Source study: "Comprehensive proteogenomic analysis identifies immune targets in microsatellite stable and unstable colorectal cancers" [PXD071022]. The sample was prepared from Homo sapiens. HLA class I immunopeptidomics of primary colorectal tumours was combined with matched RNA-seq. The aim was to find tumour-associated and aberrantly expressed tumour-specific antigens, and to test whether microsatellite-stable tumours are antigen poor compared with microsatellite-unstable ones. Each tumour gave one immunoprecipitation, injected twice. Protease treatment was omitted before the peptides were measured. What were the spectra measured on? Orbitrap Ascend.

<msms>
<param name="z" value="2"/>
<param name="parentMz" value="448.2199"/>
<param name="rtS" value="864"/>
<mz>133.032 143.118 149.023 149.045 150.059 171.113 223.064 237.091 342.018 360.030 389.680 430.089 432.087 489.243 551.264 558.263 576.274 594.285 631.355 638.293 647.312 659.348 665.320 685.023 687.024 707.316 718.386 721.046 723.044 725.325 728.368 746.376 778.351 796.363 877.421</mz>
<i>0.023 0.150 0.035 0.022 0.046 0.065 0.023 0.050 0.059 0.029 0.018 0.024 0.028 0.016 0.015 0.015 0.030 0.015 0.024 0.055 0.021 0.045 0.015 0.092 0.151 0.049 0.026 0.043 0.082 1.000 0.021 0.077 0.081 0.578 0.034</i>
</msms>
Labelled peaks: y1 +M = 150.059; y2 +S = 237.091; y5 +RSA = 551.264; y6 +S = 638.293; y7 +S = 725.325; y8 +A = 796.363; b2 +VA = 171.113; b7 = 659.348; b8 +S = 746.376; y7-H2O = 707.316; y8-H2O = 778.351; y8-H2O 2+ = 389.680; b8-H2O = 728.368; a2 = 143.118; a7 = 631.355; a8 = 718.386
Best hit: VASSRSASM (very strong, 99%)
Modifications: none
Chemical formula: C34H62N12O14S
Monoisotopic mass: 894.4229 Da
Error: +2.6 ppm
Backbone bonds with an ion: 6 of 8
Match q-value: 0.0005
Protein: Transcription factor 12 (TCF12, Q99081)
Position in protein: 457-465
Neutral mass: 894.425 Da